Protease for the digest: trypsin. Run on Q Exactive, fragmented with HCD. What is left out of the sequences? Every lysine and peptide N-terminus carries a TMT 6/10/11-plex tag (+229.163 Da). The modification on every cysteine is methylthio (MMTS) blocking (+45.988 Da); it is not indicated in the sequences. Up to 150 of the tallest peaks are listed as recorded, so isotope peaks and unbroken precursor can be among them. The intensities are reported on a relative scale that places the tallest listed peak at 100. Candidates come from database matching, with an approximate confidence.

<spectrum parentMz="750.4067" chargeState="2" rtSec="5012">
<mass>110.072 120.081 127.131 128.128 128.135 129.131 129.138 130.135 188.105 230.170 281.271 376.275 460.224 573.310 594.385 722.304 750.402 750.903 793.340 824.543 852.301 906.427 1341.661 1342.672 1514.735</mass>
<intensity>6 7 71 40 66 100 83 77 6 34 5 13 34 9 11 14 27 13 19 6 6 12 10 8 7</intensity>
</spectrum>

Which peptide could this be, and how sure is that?
1. DDLCALAFK (prob. 99%)

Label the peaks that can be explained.
120.081: imm. F
127.131: reporter
128.128: reporter
128.135: reporter
129.131: reporter
129.138: reporter
130.135: reporter
230.170: cleaved tag
376.275: y(1)
460.224: b(2)
573.310: b(3)
594.385: y(3)
722.304: b(4)
750.402: parent(2+)
750.903: parent(2+) M+1
793.340: b(5)
906.427: b(6)

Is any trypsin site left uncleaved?
Zero missed sites.

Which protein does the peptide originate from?
Ribosome-releasing factor 2, mitochondrial (GFM2, G1SNR2), residues 365 to 373.

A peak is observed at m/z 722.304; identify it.
That peak, m/z 722.304, is b(4): the first 4 residues (DDLC), charge 1+.